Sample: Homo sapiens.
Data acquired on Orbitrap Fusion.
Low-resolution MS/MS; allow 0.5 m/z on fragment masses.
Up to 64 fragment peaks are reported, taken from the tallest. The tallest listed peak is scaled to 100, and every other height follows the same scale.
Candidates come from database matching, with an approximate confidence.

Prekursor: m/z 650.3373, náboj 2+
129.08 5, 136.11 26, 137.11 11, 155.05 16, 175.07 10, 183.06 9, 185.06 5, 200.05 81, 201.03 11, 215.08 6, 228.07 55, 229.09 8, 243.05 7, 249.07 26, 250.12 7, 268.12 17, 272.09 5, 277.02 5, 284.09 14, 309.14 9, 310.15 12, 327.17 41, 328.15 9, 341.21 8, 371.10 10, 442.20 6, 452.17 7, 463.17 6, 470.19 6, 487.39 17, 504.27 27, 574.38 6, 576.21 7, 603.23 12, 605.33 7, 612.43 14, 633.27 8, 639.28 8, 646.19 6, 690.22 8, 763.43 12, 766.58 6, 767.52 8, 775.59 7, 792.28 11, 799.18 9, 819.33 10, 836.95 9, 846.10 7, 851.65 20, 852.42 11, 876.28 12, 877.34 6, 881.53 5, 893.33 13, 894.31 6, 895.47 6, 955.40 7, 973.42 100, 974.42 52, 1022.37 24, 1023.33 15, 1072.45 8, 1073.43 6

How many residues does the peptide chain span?
12 residues.

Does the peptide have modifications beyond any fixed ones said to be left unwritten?
The answer is yes: a heavy SILAC label on K12.

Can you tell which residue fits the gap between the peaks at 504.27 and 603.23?
The distance between the peaks is 98.96, which fits the residue mass of valine (V), 99.07.

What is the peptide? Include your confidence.
- NLVPGESVYGEK[Label:13C(6)15N(2)]: 0.99

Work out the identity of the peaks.
973.42,y9+
200.05,a2+
228.07,b2+
974.42,y9+ M+1
327.17,b3+
504.27,y4+
136.11,immonium Y
487.39,y9++
155.05,y1+
284.09,y2+
310.15,b3-NH3+
603.23,y5+
876.28,y8+
819.33,y7+
309.14,b3-H2O+
341.21,y3+
690.22,y6+
1072.45,y10+
955.40,y9-H2O+
877.34,y8+ M+1
1073.43,y10+ M+1
463.17,b5-H2O+

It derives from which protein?
rRNA 2'-O-methyltransferase fibrillarin (FBL, P22087), residues 110 to 121.